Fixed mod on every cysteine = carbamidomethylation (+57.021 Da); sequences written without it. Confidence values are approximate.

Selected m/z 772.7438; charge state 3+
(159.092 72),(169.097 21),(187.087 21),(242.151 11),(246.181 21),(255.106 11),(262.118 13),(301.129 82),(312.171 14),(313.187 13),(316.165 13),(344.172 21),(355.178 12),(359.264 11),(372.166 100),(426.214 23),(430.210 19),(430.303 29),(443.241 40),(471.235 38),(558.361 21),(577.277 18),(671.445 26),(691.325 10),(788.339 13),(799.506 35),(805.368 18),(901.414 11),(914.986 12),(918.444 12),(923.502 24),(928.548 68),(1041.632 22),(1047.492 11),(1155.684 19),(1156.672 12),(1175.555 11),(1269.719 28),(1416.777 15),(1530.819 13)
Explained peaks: 246.181 = y2+, 359.264 = y3+, 430.303 = y4+, 558.361 = y5+, 671.445 = y6+, 799.506 = y7+, 928.548 = y8+, 1041.632 = y9+, 1155.684 = y10+, 1269.719 = y11+, 1416.777 = y12+, 1530.819 = y13+, 923.502 = y16++, 301.129 = b3+, 372.166 = b4+, 471.235 = b5+, 914.986 = y16-NH3++, 344.172 = a4+, 443.241 = a5+, 169.097 = int PA, 242.151 = int QL, 262.118 = int FN, 313.187 = int LQA, 316.165 = int PAF, 430.210 = int PAFN, 577.277 = int PAFNF, 159.092 = Imm-W
Plausible peptides:
#1 GGWAVPAFNFNNLEQLQAIVK, probability 0.99
Precursor mass error: +1.4 ppm; Share of listed intensity explained: 82%; Protein's organism: Segatella baroniae; Observed mass: 2315.210 Da

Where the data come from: Sample source (organism): Segatella baroniae B14. Conditions of this sample: strain: B14; material: cells; medium: M2-B. Proteolysis was carried out with trypsin. Instrument: Q Exactive HF (fragmentation by HCD).